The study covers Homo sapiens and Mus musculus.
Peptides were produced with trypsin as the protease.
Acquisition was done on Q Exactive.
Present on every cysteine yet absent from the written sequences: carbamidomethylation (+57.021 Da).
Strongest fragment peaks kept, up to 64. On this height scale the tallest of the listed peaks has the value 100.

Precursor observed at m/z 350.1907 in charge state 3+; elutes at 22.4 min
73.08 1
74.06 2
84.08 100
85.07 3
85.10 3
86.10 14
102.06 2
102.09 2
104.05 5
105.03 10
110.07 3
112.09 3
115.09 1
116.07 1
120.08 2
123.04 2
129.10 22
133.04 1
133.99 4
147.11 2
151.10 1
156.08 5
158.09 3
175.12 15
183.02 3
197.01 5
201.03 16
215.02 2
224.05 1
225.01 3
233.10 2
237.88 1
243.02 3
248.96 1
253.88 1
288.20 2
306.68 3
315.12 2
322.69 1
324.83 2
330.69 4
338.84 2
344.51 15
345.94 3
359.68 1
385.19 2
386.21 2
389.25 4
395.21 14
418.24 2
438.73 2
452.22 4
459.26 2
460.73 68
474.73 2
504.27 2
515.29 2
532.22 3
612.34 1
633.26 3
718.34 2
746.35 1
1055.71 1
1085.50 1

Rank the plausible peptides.
1) KMERDTIR (0.99)

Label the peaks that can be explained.
74.06 -> imm. T, 84.08 -> imm. K-NH3, 86.10 -> imm. L/I, 102.06 -> imm. E, 104.05 -> imm. M, 112.09 -> imm. R-NH3, 158.09 -> y1-NH3, 175.12 -> y1, 288.20 -> y2, 330.69 -> y5^2+, 344.51 -> parent-NH3^3+, 386.21 -> y6-H2O^2+, 389.25 -> y3, 395.21 -> y6^2+, 452.22 -> y7-NH3^2+, 460.73 -> y7^2+, 504.27 -> y4, 532.22 -> internal MERD

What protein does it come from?
Large ribosomal subunit protein mL40 (MRPL40, Q9NQ50, Homo sapiens), residues 130 to 137.

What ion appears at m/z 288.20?
Assignment for m/z 288.20: y2, i.e. the last 2 residues (IR), charge 1+.

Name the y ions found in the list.
y1, y2, y3, y4, y5, y6 and y7.

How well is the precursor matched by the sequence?
Theory gives m/z 350.1904; the error is then +0.7 ppm.